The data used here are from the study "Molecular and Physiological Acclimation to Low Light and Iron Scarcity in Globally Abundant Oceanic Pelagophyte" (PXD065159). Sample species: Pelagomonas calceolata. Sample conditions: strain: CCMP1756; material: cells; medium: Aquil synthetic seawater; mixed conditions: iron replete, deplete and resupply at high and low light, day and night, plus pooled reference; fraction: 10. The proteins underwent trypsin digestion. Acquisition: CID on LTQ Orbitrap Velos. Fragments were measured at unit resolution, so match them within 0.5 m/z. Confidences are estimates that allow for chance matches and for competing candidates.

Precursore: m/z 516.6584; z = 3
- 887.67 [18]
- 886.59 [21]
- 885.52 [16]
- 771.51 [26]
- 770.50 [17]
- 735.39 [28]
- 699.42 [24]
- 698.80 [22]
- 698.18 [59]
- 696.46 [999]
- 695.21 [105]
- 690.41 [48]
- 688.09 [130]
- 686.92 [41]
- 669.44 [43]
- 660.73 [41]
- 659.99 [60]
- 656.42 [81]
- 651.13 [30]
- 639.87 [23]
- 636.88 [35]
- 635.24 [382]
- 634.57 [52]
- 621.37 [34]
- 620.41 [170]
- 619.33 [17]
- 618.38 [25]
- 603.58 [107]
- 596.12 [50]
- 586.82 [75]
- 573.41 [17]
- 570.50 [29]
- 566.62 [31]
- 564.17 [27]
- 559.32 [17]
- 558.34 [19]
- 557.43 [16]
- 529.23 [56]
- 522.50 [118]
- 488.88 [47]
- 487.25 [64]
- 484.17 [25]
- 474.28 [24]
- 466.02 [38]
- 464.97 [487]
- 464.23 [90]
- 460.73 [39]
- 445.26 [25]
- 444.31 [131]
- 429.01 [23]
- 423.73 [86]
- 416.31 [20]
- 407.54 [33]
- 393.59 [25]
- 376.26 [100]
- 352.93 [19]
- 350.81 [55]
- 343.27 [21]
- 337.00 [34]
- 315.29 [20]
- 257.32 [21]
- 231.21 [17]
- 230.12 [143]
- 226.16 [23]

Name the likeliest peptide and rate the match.
[+229.1629]-IK[+229.1629]IDDEK[+229.1629] (prob. 98%)

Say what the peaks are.
315.29 → a1
343.27 → b1
376.26 → y1
464.97 → b4++
522.50 → b5++
586.82 → b6++
603.58 → y6++
620.41 → y3
621.37 → y3 13C
735.39 → y4

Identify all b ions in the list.
b1, b4, b5 and b6.

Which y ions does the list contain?
y1, y3, y4 and y6.